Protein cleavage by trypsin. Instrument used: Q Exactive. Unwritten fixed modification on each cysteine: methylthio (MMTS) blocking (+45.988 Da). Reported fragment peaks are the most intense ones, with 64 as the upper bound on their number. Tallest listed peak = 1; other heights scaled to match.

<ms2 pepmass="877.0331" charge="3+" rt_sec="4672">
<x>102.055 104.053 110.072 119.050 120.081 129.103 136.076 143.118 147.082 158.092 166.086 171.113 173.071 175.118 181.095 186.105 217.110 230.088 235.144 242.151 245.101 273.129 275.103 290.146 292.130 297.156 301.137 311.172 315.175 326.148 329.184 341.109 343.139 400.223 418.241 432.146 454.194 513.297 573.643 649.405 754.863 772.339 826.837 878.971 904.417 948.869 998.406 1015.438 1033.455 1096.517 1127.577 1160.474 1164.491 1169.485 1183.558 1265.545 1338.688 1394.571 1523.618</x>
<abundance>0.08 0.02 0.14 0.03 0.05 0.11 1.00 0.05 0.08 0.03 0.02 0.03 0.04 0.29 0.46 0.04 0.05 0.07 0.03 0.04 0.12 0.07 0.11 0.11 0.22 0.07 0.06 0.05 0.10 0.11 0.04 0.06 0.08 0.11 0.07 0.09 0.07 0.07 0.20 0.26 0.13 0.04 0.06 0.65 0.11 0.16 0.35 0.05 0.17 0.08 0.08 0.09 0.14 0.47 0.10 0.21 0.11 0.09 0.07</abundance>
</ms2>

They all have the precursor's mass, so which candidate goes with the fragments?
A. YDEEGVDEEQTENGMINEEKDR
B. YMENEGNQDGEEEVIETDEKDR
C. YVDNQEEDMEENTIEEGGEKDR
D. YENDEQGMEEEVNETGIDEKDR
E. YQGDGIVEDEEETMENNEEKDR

E, sequence YQGDGIVEDEEETMENNEEKDR.

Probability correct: 99%
Peak annotations:
ion	m/z
y1	175.118
y2	290.146
y3	418.241
y7	904.417
y8	1033.455
y9	1164.491
y10	1265.545
y11	1394.571
y12	1523.618
y13^2	826.837
y15^2	948.869
y16^2	998.406
y20^2	1169.485
b2	292.130
y1-17	158.092
y3-18	400.223
y8-18	1015.438
y20-18^2	1160.474
b2-17	275.103
internal-GI-28	143.118
internal-GI	171.113
imm(E)	102.055
imm(M)	104.053
imm(Y)	136.076